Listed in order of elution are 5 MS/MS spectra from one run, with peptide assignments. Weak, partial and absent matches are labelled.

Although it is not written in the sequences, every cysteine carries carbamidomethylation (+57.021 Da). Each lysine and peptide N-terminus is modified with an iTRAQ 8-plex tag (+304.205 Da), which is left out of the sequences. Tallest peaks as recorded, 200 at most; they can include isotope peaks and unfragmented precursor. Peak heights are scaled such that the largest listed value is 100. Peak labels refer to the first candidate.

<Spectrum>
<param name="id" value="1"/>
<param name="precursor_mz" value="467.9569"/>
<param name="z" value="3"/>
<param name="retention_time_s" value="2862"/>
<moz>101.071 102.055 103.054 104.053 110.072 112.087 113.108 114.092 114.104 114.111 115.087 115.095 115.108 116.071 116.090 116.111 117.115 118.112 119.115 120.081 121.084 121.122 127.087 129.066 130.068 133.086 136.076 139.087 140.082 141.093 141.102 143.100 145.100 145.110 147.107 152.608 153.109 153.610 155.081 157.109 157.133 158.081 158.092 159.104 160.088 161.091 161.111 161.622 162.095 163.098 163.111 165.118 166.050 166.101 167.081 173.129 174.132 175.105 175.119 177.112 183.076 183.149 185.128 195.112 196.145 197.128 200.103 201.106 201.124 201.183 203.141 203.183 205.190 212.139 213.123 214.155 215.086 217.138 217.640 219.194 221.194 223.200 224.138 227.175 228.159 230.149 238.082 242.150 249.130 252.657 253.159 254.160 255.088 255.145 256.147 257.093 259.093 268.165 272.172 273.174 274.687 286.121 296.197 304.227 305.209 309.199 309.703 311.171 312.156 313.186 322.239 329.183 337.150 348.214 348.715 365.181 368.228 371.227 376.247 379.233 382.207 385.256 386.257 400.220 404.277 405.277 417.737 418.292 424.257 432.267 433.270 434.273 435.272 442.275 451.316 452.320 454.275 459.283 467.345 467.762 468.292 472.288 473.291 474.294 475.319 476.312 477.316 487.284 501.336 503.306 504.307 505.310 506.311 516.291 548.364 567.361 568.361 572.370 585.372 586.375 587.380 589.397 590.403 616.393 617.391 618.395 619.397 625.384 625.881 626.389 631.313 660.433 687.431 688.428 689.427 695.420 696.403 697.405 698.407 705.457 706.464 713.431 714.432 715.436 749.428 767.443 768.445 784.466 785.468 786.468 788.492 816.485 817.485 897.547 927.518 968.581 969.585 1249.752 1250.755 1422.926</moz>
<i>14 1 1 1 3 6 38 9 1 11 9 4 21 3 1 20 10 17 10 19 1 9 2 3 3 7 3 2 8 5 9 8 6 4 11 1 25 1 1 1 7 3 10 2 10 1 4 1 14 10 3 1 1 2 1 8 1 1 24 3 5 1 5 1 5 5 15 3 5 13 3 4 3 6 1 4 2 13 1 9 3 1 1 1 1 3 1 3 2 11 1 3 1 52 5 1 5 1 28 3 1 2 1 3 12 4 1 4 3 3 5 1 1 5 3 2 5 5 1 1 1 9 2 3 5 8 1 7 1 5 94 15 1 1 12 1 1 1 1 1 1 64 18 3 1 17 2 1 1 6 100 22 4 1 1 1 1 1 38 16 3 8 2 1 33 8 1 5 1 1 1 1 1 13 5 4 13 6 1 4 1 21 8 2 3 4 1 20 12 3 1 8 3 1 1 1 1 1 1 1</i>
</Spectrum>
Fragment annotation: b2 504.307 | b1 433.270 | y4 472.288 | y2-NH3 255.145 | y5 585.372 | reporter 113.108 | b3 617.391 | y2 272.172 | y1 175.119 | b2 isotope 505.310 | y6 713.431 | reporter 115.108 | y7 784.466 | reporter 116.111 | y4 isotope 473.291 | a2 476.312 | reporter 118.112 | y5 isotope 586.375 | AQ internal 200.103 | b1 isotope 434.273 | Q immonium 101.071 | y6-NH3 696.403 | b4 688.428 | cleaved tag 305.209 | y7 isotope 785.468 | reporter 114.111 | reporter 117.115 | reporter 119.115 | y1-NH3 158.092 | reporter 121.122 | y3 385.256 | a3 589.397 | a1 405.277 | b5 816.485 | IS-CO internal 173.129 | b3 isotope 618.395 | y6 isotope 714.432 | AL-CO internal 157.133 | R-NH3 immonium 112.087 | y6-NH3 isotope 697.405 | y2-NH3 isotope 256.147 | y6-H2O 2+ 348.214 | IS internal 201.124 | AL internal 185.128 | y3-NH3 368.228 | b4 isotope 689.427 | y7-NH3 767.443 | b2 2nd isotope 506.311 | QI-CO internal 214.155 | QIS-H2O internal 311.171 | y6-H2O 695.420 | y4 2nd isotope 474.294 | b5 isotope 817.485 | y6-H2O 2+ isotope 348.715 | AQ internal isotope 201.106 | y2 isotope 273.174 | LAQ internal 313.186 | y5 2nd isotope 587.380 | QI internal 242.150 | y2-H2O 254.160 | AQIS internal 400.220 | y7 2nd isotope 786.468 | y3 isotope 386.257 | y6 2nd isotope 715.436 | a3 isotope 590.403 | a2 isotope 477.316 | y7-NH3 isotope 768.445 | y8 897.547 | b2-NH3 487.284 | a5 788.492 | y5-H2O 567.361 | y5-H2O isotope 568.361 | b1 2nd isotope 435.272 | b3 2nd isotope 619.397 | QIS internal 329.183 | y1-H2O 157.109 | y6-NH3 2nd isotope 698.407 | IS-CO internal isotope 174.132 | y4-H2O 454.275 | reporter 114.104 | a4 660.433 | y9 968.581 | y9 isotope 969.585
Top candidate: QALAQISLPR selected as M+1 - 99%
PTMs: only the fixed ones
Formula: C55[13C]7H109N18[15N]O17
Source protein: Myeloperoxidase (MPO, P05164)
Residues: 692-701
Stretches of unproven order: none

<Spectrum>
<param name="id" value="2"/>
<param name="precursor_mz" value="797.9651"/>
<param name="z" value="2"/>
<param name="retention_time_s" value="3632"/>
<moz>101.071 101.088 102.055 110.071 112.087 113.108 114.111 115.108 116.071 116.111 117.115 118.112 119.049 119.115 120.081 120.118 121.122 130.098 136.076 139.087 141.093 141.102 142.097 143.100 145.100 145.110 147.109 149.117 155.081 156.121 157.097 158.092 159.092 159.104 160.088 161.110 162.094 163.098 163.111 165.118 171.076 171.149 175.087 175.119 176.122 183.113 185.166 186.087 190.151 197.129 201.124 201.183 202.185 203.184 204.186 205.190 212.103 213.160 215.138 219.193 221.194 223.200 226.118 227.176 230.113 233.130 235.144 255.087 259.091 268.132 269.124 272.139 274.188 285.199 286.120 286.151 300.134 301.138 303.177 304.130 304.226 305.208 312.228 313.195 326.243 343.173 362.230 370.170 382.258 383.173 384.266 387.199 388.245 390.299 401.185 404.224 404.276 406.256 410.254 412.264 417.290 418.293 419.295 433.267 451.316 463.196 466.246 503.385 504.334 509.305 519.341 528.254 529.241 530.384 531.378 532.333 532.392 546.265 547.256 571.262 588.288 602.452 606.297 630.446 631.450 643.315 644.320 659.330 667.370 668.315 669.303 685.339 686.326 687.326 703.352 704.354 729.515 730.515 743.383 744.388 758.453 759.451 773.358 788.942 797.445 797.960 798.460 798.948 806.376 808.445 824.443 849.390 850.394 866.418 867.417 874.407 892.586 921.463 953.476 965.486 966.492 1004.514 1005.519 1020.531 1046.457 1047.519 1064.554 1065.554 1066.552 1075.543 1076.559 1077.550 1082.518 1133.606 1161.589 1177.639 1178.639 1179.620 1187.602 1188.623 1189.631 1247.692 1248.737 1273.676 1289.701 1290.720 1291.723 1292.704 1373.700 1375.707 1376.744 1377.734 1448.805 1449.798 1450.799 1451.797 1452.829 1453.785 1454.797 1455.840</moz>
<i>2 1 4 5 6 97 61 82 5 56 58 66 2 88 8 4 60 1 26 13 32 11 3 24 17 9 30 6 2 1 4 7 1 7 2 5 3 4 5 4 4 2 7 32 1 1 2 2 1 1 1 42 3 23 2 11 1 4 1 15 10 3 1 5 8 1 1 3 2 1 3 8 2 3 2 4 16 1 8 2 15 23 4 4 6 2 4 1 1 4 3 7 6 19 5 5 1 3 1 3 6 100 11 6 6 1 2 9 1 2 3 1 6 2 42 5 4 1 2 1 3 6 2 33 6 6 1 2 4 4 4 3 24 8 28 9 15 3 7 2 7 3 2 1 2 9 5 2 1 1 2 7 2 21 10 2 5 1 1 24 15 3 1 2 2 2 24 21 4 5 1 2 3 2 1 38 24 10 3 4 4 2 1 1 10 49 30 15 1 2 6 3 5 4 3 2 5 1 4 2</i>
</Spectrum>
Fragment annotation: b1 418.293 | reporter 113.108 | reporter 119.115 | reporter 115.108 | reporter 118.112 | reporter 114.111 | reporter 121.122 | reporter 117.115 | reporter 116.111 | b2 531.378 | y9 1177.639 | b3 630.446 | y1 175.119 | y5 703.352 | Y immonium 136.076 | y5-NH3 686.326 | y7 965.486 | y9 isotope 1178.639 | y8 1064.554 | y6 866.418 | y8 isotope 1065.554 | a1 390.299 | P[Oxidation]W internal 300.134 | b4 729.515 | y7 isotope 966.492 | b1 isotope 419.295 | y6 isotope 867.417 | a2 503.385 | y5 isotope 704.354 | y2 303.177 | y5-NH3 isotope 687.326 | P[Oxidation]W-CO internal 272.139 | TQ internal 230.113 | y3-NH3 387.199 | y1-NH3 158.092 | y6-NH3 849.390 | b3 isotope 631.450 | R-NH3 immonium 112.087 | a3 602.452 | P[Oxidation]WTQ internal 529.241 | b5 892.586 | P[Oxidation]WT internal 401.185 | y3 404.224 | y2-NH3 286.151 | LV internal 213.160 | P[Oxidation]WT-H2O internal 383.173 | reporter 120.118 | y8 2nd isotope 1066.552 | LVV internal 312.228 | b4 isotope 730.515 | y5-H2O 685.339 | Q immonium 101.071 | y6-NH3 isotope 850.394 | LV-CO internal 185.166 | y8-NH3 1047.519 | y5-H2O 2+ 343.173 | P[Oxidation]W internal isotope 301.138 | TQ-H2O internal 212.103 | YP[Oxidation]W internal 463.196 | W immonium 159.092 | y1 isotope 176.122
Top candidate: LLVVYP[Oxidation]WTQR - 45%; or LLVVYPW[Oxidation]TQR - 30%
The fragments leave the site open.

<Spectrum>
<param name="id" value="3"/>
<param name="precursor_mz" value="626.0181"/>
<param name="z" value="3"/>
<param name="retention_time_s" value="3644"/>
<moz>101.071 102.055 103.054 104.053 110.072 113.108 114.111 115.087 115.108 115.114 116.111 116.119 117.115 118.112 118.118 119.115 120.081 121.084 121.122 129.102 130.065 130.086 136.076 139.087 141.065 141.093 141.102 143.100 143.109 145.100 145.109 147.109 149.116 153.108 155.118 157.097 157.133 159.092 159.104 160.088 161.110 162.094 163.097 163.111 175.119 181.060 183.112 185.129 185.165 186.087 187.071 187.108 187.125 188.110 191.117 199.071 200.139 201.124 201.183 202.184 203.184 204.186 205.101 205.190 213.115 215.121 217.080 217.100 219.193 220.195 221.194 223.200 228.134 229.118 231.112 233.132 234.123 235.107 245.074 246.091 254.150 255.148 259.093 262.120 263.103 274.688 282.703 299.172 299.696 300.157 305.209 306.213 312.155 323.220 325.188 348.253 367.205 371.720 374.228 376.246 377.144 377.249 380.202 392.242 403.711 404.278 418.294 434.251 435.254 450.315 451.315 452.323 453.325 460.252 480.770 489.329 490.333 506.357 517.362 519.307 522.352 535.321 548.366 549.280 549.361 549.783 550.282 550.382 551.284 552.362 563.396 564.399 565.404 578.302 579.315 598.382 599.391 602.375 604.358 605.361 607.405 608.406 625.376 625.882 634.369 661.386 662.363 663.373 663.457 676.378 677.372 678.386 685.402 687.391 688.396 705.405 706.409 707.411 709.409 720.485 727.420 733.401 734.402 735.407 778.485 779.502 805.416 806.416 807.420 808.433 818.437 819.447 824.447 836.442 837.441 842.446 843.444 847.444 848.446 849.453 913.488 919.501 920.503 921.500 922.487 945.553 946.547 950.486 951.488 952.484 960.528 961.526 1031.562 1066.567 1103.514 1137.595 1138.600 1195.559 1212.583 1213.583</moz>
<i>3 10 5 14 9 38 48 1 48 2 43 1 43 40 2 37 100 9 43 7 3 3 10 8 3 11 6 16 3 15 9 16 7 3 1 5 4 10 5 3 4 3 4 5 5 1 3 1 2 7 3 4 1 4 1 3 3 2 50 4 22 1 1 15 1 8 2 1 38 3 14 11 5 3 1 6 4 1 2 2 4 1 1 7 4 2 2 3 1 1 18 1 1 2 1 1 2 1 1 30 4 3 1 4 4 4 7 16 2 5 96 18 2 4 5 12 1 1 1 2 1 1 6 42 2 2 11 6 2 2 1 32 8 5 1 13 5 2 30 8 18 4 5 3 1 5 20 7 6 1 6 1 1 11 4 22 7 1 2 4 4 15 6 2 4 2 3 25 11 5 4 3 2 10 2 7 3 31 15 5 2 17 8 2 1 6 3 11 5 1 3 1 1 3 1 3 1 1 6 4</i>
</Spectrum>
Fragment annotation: y1 451.315 | reporter 114.111 | reporter 115.108 | reporter 121.122 | reporter 117.115 | reporter 116.111 | b2 549.280 | reporter 118.112 | reporter 113.108 | reporter 119.115 | b5 847.444 | b3 662.363 | y1 isotope 452.323 | cleaved tag 305.209 | b1 434.251 | b4 733.401 | b5 isotope 848.446 | y2 598.382 | b2 isotope 550.282 | E immonium 102.055 | y4 842.446 | b4 isotope 734.402 | y2 isotope 599.391 | b5 2nd isotope 849.453 | y3 727.420 | b6 960.528 | y4 isotope 843.444 | a5 819.447 | IAN internal 299.172 | reporter 115.114 | reporter 118.118 | y5 913.488 | b2 2nd isotope 551.284 | b4 2nd isotope 735.407 | y1 2nd isotope 453.325 | y3-H2O 709.409 | b1 isotope 435.254 | y4-H2O 824.447 | reporter 116.119 | b7 1031.562 | a3 634.369 | y2 2+ 299.696 | cleaved tag isotope 306.213 | b6 isotope 961.526
Top candidate: EDIANLADEFK selected as M+3 - 90%
PTMs: only the fixed ones
Formula: C69[13C]14H133N19[15N]2O27
Source protein: Aconitate hydratase, mitochondrial (ACO2, Q99798)
Residues: 313-323
Stretches of unproven order: none
Further peaks fit a co-eluting peptide: ALDTMNFDVIK (3+, m/z 625.69): b2 489.329 | y2 564.399 | b3 604.358 | b4 705.405 | b5 836.442 | b6 950.486 | b8 1212.583

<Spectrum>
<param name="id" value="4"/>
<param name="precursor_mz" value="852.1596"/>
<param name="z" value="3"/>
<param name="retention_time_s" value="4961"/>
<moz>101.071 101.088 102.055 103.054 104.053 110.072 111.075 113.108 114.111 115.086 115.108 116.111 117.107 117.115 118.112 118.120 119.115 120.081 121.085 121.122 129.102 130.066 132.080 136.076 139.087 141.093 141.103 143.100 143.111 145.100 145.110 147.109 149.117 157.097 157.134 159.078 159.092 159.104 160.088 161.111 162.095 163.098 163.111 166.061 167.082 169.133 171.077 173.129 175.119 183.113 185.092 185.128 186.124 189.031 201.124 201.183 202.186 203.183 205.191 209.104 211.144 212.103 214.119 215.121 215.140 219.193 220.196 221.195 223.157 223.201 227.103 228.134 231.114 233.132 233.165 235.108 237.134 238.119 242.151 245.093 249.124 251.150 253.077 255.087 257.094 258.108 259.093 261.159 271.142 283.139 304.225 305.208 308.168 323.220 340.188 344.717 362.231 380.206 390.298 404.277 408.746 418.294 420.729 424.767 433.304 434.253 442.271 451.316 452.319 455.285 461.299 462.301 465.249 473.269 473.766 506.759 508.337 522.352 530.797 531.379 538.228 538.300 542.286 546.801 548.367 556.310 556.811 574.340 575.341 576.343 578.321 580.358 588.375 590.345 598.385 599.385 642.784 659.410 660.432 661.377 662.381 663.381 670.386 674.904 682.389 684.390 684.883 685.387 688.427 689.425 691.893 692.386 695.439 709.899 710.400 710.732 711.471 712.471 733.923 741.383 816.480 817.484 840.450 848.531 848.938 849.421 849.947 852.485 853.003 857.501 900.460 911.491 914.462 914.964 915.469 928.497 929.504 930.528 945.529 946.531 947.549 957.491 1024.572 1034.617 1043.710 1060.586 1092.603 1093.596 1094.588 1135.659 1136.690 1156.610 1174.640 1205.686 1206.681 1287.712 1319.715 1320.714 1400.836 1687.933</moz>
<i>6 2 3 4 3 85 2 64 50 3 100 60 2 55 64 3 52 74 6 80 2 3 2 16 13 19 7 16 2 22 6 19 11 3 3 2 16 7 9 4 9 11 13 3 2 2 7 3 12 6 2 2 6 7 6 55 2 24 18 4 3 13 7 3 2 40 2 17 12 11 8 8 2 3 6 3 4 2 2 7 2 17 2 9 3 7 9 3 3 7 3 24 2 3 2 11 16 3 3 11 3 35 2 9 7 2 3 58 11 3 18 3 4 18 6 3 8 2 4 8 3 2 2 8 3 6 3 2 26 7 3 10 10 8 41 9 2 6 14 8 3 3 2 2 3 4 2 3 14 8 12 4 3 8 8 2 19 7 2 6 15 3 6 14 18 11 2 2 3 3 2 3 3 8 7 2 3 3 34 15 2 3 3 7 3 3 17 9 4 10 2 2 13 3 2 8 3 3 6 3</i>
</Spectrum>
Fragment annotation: reporter 115.108 | H immonium 110.072 | reporter 121.122 | reporter 118.112 | reporter 113.108 | reporter 116.111 | y1 451.316 | reporter 117.115 | reporter 119.115 | reporter 114.111 | y2 598.385 | b6 945.529 | b3 575.341 | y3 711.471 | b2 461.299 | b7 1092.603 | b1 362.231 | b5 816.480 | b6 isotope 946.531 | b4 688.427 | y4 848.531 | a4 660.432 | y1 isotope 452.319 | y7 1135.659 | y4 2+ 424.767 | y2 isotope 599.385 | b4 isotope 689.425 | a2 433.304 | y6 1034.617 | b3 isotope 576.343 | y3 isotope 712.471 | Q immonium 101.071 | b13-H2O 1687.933 | b6-NH3 isotope 929.504 | b8 1205.686 | E immonium 102.055 | b5 isotope 817.484 | b9 isotope 1320.714 | reporter 118.120 | b9 1319.715 | b2 isotope 462.301 | b8 isotope 1206.681 | H immonium isotope 111.075 | y9 2+ 674.904 | reporter 117.107 | b6-NH3 928.497
Top candidate: GVNLQEFLNVTSVHLFK selected as M+1 - 99%
PTMs: only the fixed ones
Formula: C104[13C]14H189N29[15N]2O31
Source protein: Coagulation factor XIII A chain (F13A1, P00488)
Residues: 39-55
Stretches of unproven order: S12-V13

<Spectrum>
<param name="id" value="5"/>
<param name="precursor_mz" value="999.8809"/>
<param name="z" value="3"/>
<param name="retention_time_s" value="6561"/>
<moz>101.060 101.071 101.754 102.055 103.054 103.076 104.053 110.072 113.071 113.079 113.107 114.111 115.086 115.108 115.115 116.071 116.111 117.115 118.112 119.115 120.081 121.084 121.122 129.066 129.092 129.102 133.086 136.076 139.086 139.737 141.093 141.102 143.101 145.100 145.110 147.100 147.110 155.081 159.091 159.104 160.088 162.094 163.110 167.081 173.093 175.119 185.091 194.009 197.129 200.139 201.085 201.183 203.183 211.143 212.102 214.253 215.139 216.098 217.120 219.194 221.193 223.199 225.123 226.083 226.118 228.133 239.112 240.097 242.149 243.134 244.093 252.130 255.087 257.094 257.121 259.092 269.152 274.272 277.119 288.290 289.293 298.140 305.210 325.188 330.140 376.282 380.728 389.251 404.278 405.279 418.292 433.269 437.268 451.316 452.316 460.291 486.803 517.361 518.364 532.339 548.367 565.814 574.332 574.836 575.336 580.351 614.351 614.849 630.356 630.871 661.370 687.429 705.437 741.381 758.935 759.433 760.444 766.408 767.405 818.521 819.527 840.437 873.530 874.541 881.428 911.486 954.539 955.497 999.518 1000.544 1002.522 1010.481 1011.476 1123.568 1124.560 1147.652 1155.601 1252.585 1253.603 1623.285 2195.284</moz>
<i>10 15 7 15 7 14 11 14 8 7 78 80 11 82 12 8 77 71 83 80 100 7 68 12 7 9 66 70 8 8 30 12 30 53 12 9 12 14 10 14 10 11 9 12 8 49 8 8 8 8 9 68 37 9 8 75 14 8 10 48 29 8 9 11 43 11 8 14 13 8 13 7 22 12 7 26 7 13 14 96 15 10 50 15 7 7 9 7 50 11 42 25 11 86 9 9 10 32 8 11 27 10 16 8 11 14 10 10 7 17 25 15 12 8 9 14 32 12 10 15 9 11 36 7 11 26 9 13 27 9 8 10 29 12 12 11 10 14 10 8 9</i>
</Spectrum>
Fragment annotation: reporter 118.112 | reporter 115.108 | reporter 114.111 | reporter 119.115 | reporter 113.107 | reporter 116.111 | reporter 117.115 | reporter 121.122 | cleaved tag 305.210 | b1 404.278 | y1 175.119 | b2 517.361 | y8 isotope 1011.476 | b4-H2O 687.429 | E immonium 102.055 | b5 818.521 | Q immonium 101.071 | y10 1252.585 | b4 705.437 | y6 766.408 | reporter 115.115 | y9 1123.568 | b8 1147.652 | y7 881.428 | b1 isotope 405.279 | y8 1010.481 | y6 isotope 767.405 | b5 isotope 819.527 | b2 isotope 518.364 | y3 389.251 | a1 376.282
Top candidate: VISTITNNIQQIIEIEDTFETLR selected as M+3 - 85%
PTMs: only the fixed ones
Formula: C125[13C]7H220N33[15N]O44
Source protein: Transforming growth factor-beta-induced protein ig-h3 (TGFBI, Q15582)
Residues: 235-257
Stretches of unproven order: S3-T4, T6-N8, I9-I13, T18-E20, T21-L22

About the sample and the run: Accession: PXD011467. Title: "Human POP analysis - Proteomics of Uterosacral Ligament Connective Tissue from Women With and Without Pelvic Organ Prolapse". Sample species: Homo sapiens. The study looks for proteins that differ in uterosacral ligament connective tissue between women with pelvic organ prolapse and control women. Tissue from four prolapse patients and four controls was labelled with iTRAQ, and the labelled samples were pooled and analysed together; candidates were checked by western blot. The sample: material: uterosacral ligament connective tissue. The peptides come from proteins digested with trypsin. The spectra were recorded on Q Exactive.